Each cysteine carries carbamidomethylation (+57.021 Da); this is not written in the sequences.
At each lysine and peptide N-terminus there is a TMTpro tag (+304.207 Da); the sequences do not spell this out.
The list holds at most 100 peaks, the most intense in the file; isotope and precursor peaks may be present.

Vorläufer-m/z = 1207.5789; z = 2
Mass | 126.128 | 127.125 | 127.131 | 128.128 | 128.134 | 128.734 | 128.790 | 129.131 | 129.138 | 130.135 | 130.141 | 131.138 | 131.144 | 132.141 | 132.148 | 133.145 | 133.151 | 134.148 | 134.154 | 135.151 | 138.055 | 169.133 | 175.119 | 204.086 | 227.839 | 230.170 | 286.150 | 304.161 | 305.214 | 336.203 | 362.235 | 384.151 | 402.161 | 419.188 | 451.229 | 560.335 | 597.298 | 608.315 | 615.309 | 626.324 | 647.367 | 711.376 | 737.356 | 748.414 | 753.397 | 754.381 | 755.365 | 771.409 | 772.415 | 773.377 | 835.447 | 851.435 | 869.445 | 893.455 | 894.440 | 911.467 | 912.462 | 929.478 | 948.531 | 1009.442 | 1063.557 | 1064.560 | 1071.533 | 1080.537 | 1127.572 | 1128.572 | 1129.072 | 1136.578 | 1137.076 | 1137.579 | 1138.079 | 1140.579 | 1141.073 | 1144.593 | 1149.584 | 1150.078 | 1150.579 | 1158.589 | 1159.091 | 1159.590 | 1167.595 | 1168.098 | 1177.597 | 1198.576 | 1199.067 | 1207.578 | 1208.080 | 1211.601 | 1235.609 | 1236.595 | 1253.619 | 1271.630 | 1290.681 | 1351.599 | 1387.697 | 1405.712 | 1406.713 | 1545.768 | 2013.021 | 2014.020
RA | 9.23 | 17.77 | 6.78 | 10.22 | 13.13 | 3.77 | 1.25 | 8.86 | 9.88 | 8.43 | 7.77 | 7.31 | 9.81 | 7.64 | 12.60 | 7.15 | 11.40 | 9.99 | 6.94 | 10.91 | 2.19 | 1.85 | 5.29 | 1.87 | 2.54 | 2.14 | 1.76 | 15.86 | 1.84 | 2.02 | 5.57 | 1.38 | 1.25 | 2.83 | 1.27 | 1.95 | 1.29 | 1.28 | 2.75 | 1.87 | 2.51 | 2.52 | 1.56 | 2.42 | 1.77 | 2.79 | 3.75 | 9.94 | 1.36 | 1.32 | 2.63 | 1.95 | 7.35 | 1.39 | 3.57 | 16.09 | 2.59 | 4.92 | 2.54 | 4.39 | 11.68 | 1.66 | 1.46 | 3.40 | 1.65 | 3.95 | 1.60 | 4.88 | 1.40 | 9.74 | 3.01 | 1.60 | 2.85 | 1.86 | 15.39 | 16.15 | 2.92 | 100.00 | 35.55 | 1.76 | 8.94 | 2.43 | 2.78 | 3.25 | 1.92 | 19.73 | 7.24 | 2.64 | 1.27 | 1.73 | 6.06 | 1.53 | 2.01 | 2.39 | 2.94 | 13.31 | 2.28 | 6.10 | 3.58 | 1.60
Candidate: GPTSTSIDNIDGT[Phospho]PVRDER - confident, 99%
Mods: phosphorylation on T13
Molecular formula: C90[13C]7H162N27[15N]2O40P
Calculated mass: 2413.1447 Da
Precursor error: -0.6 ppm
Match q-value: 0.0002
Protein's organism: Homo sapiens
Interpreted peaks:
126.128,reporter
127.125,reporter
127.131,reporter
128.128,reporter
128.134,reporter
129.131,reporter
129.138,reporter
130.135,reporter
130.141,reporter
131.138,reporter
131.144,reporter
132.141,reporter
132.148,reporter
133.145,reporter
133.151,reporter
134.148,reporter
134.154,reporter
135.151,reporter
175.119,y1
286.150,y2-H2O
304.161,y2
305.214,intact tag
362.235,b1
402.161,y3-NH3
419.188,y3
560.335,b3
597.298,internal PVRDE
647.367,b4
748.414,b5
753.397,y6-H2O
754.381,y6-NH3
771.409,y6
772.415,y6 isotope
835.447,b6
911.467,y8-H3PO4
912.462,y8-H3PO4 isotope
948.531,b7
1009.442,y8
1063.557,b8
1064.560,b8 isotope
1071.533,b18-H3PO4^2
1158.589,precursor-H3PO4^2
1159.091,precursor-H3PO4^2 isotope
1159.590,precursor-H3PO4^2 2nd isotope
1177.597,b9
1198.576,precursor-H2O^2
1199.067,precursor-H2O^2 isotope
1207.578,precursor^2
1208.080,precursor^2 isotope
1253.619,y11-H3PO4
1290.681,b10
1351.599,y11
1387.697,b11-H2O
1405.712,b11
1406.713,b11 isotope
1545.768,b13-H3PO4
2013.021,b17-H3PO4
2014.020,b17-H3PO4 isotope

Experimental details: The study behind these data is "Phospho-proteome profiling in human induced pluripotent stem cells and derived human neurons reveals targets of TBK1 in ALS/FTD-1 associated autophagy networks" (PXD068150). Organism of origin: Homo sapiens. Conditions of this sample: method: TMTpro 18-plex, Orbitrap HCD MS2. Proteins were proteolysed with trypsin. Note that fragmentation was by HCD.